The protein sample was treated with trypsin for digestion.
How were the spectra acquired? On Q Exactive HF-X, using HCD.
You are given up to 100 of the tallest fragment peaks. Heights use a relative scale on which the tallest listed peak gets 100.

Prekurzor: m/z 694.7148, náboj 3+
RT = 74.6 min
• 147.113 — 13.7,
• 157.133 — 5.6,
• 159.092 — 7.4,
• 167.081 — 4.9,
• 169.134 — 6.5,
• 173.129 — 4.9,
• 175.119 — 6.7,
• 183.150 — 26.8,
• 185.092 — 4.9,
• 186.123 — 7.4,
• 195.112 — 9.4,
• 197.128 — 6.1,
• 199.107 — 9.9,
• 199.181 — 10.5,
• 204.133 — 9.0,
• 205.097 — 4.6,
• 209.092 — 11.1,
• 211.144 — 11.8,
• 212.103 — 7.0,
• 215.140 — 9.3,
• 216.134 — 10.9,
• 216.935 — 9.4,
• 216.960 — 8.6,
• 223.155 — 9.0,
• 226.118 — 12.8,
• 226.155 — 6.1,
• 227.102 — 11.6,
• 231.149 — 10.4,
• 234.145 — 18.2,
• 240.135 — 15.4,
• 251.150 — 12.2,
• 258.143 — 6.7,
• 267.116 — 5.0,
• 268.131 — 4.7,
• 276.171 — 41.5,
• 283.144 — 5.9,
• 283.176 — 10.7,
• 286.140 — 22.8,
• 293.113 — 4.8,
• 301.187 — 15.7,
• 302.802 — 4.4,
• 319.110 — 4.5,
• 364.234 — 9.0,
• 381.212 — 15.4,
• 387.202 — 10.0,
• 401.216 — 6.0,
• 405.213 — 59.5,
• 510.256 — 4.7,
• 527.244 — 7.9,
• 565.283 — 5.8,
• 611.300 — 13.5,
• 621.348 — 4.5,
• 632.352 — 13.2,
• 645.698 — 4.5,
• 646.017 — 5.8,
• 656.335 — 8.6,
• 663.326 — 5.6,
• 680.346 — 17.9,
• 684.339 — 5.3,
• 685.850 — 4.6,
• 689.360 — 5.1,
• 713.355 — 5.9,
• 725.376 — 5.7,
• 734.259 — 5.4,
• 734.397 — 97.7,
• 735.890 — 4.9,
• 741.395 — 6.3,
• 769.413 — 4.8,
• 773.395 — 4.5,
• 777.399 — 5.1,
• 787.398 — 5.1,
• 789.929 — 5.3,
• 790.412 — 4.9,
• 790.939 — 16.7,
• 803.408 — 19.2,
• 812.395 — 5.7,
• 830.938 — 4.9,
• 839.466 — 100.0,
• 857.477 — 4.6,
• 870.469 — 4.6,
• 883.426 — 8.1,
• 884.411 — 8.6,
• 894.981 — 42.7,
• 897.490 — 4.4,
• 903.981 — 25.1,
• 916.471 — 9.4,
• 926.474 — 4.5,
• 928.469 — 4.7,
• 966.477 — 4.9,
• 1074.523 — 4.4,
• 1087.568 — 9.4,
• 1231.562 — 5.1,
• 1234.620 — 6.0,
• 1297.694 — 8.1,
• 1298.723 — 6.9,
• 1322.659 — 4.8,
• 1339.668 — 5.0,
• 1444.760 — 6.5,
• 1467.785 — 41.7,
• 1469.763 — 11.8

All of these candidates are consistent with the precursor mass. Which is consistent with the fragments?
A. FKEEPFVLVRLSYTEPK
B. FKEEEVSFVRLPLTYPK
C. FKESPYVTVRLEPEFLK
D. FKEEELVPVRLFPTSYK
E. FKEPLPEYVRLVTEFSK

(E)
Matched b and y ions per candidate: 5 for A, 6 for B, 7 for C, 6 for D and 13 for E.

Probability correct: 99%
Marked peaks: 147.113 is y1, 183.150 is internal-PL-CO, 199.107 is internal-EP-CO, 209.092 is internal-EP-H2O, 211.144 is internal-PL, 216.134 is y2-H2O, 227.102 is internal-EP, 234.145 is y2, 240.135 is internal-KE-H2O, 258.143 is internal-KE, 276.171 is b2, 293.113 is internal-EY, 381.212 is y3, 387.202 is b3-H2O, 405.213 is b3, 510.256 is y4, 611.300 is y5, 621.348 is y10 2+, 734.397 is y12 2+, 790.939 is y13 2+, 839.466 is y14 2+, 894.981 is y15-H2O 2+, 903.981 is y15 2+, 1467.785 is y12